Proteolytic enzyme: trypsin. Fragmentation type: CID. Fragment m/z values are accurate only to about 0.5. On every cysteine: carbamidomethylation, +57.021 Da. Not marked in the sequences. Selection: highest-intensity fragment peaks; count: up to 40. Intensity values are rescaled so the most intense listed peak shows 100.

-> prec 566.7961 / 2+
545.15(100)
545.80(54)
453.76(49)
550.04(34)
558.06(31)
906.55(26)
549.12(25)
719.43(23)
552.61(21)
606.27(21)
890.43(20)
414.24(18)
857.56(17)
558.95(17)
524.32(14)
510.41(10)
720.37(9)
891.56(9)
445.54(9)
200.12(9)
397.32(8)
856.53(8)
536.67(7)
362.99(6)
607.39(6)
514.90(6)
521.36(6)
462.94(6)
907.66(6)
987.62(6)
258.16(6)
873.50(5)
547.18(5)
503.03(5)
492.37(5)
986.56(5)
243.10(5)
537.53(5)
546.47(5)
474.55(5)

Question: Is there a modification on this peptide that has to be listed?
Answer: Yes, namely carbamylation on K3.

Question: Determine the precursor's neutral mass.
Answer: From (m/z − 1.00728) × 2 we get 1131.578 Da.

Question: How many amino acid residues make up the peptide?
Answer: The peptide has 9 residues.

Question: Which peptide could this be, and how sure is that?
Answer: IEK[Carbamyl]LNETDK - strong

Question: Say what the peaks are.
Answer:
- y4, 492.37
- y5, 606.27
- y6, 719.43
- y7, 890.43
- y8(2+), 510.41
- b2, 243.10
- b3, 414.24
- b8, 986.56
- y7-NH3, 873.50
- b3-NH3, 397.32
- prec-H2O(2+), 558.06
- y5 isotope, 607.39
- y6 isotope, 720.37
- y7 isotope, 891.56

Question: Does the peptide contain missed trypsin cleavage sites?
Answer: Missed cleavages: none.